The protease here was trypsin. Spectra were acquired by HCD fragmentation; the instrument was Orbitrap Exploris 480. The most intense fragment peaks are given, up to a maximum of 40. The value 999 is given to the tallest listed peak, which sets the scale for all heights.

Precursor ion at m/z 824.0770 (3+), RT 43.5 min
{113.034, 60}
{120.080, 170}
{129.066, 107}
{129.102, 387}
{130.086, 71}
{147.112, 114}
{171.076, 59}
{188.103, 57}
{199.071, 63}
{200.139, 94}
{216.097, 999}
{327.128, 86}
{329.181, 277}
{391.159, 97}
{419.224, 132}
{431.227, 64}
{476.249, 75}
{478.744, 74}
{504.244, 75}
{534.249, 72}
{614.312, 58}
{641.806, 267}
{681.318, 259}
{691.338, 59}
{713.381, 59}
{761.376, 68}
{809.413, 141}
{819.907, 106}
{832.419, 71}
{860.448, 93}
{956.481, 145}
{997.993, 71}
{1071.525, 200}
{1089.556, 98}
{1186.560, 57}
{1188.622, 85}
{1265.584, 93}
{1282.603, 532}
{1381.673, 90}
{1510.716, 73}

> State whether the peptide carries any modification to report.
Nope.

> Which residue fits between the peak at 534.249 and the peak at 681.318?
The match is phenylalanine (F): gap 147.069, residue mass 147.068.

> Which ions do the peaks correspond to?
147.112 y1, 419.224 y4, 534.249 y5, 681.318 y6, 809.413 y7, 956.481 y8, 478.744 y8++, 1282.603 y11, 641.806 y11++, 1381.673 y12, 691.338 y12++, 1510.716 y13, 819.907 y14++, 997.993 y17++, 216.097 b2, 329.181 b3, 476.249 b4, 832.419 b7, 1089.556 b9, 1188.622 b10, 129.102 y1-H2O, 130.086 y1-NH3, 200.139 y2-H2O, 1265.584 y11-NH3, 199.071 b2-NH3, 188.103 a2, 327.128 int. PND, 391.159 int. FEN, 504.244 int. NLFE, 120.080 immonium F

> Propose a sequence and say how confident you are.
1. TNLFENIKEVPNDFKFDNSAK - 99%